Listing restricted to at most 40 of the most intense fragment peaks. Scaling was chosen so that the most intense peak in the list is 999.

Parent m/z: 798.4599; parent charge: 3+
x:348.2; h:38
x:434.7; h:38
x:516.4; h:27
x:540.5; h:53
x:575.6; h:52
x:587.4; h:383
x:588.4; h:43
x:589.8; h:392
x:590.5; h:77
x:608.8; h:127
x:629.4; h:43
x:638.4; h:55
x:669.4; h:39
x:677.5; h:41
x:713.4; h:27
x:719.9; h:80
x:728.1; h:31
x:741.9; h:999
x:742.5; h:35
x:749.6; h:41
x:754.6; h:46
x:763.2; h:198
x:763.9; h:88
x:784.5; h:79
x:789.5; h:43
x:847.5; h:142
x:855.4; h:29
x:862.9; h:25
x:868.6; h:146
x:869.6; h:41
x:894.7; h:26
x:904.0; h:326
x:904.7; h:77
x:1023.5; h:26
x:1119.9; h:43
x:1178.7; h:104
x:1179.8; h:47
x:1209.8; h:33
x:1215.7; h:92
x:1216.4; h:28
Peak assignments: 540.5 (b7 2+), 587.4 (b1 or y3), 589.8 (b8 2+), 608.8 (y9 2+), 629.4 (b9-H2O 2+), 638.4 (b9 2+), 677.5 (y11-H2O 2+), 719.9 (b10 2+), 763.2 (b11 2+), 847.5 (b13 2+), 868.6 (y6), 869.6 (y6 isotope), 904.0 (y16 2+ or b14 2+), 1178.7 (b8), 1179.8 (b8 isotope), 1215.7 (y9)
Assignment: [TMT6plex]-K[TMT6plex]SSSSSGVPYSPAIPNK[TMT6plex] (confident, 99%)
Elemental formula: C98[13C]12H180N23[15N]3O32; Calculated monoisotopic mass: 2392.3571 Da; Precursor mass error: +0.3 ppm; Explained intensity: 53%

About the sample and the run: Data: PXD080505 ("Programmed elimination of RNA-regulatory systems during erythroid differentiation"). Species listed for the study: Homo sapiens and Mus musculus. The sample: material: sorted blood reticulocytes; method: TMT multiplexed, SPS-MS3 with FAIMS; fraction: BPRP fraction 03. Protease: trypsin. Spectra were acquired by CID fragmentation. Expect fragment mass errors of up to 0.5 m/z.